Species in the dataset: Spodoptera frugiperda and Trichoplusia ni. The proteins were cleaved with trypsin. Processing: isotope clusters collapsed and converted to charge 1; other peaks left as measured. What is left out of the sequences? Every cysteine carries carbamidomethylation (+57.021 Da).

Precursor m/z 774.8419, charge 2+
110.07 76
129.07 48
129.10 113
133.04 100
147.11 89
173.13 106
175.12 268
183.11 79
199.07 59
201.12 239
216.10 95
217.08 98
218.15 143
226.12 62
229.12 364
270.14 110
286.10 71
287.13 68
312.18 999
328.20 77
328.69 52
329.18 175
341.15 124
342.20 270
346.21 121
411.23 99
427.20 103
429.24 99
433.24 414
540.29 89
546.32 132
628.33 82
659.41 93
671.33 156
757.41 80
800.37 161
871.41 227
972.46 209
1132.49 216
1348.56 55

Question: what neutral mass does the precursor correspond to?
A neutral mass of 1547.669 Da follows from (m/z − 1.00728) × 2.

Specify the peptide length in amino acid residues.
It has 13 residues.

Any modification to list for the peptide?
No modifications to list.

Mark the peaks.
175.12 → y1 +R
312.18 → y2 +H
427.20 → y3 +D
540.29 → y4 +I
671.33 → y5 +M
800.37 → y6 +E
871.41 → y7 +A
972.46 → y8 +T
1132.49 → y9 +C
1348.56 → y11 +SE
201.12 → b2 +LS
183.11 → b2-H2O
270.14 → b3-H2O
173.13 → a2
199.07 → internal-SE-H2O
217.08 → internal-SE
229.12 → internal-ID
110.07 → Imm-H
133.04 → Imm-C(cam)

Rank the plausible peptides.
LSSECTAEMIDHR, probability 99%

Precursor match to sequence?
From the calculated m/z, 774.8427, an error of -1.0 ppm follows.

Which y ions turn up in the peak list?
y1, y2, y3, y4, y5, y6, y7, y8, y9 and y11.